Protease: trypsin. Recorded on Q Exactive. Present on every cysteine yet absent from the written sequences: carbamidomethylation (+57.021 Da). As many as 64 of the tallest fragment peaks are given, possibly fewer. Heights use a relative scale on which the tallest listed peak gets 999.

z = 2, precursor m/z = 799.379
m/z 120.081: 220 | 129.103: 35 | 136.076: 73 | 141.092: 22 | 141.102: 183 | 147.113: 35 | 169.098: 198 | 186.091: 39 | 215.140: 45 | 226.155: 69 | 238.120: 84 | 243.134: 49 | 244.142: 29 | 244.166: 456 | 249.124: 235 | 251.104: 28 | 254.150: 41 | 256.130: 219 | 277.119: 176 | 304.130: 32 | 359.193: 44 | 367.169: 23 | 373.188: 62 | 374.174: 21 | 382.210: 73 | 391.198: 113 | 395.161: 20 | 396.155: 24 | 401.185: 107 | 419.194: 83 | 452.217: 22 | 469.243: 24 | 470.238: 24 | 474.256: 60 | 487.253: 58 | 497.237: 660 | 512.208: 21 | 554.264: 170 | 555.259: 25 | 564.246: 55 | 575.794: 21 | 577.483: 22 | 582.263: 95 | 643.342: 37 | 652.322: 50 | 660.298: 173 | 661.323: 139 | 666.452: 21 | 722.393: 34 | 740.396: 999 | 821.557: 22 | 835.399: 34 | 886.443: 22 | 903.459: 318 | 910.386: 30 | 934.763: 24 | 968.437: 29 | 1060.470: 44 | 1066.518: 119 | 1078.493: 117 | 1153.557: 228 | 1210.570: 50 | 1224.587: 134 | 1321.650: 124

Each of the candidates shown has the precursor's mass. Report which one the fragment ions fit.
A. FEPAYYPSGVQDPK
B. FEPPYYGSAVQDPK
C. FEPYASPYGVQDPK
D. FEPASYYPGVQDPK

Choose D, FEPASYYPGVQDPK. Match counts for b and y ions: 11 for A, 9 for B, 11 for C and 14 for D.

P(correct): 99%
Labelled peaks:
y7	740.396
int(PGVQD)	497.237
y2	244.166
y8	903.459
a2	249.124
y10	1153.557
F immonium	120.081
int(PAS)	256.130
int(PA)	169.098
int(PA-CO)	141.102
b2	277.119
y12(2+)	661.323
y11	1224.587
y12	1321.650
y9	1066.518
int(PAS-H2O)	238.120
int(PASY)	419.194
Y immonium	136.076
int(PGVQ)	382.210
y2-H2O	226.155
y4	487.253
y12-H2O(2+)	652.322
y3	359.193
int(PGV)	254.150
y6	643.342
y1	147.113
y1-H2O	129.103
y7-H2O	722.393
int(SY)	251.104
y4-H2O	469.243
y8-NH3	886.443
b3	374.174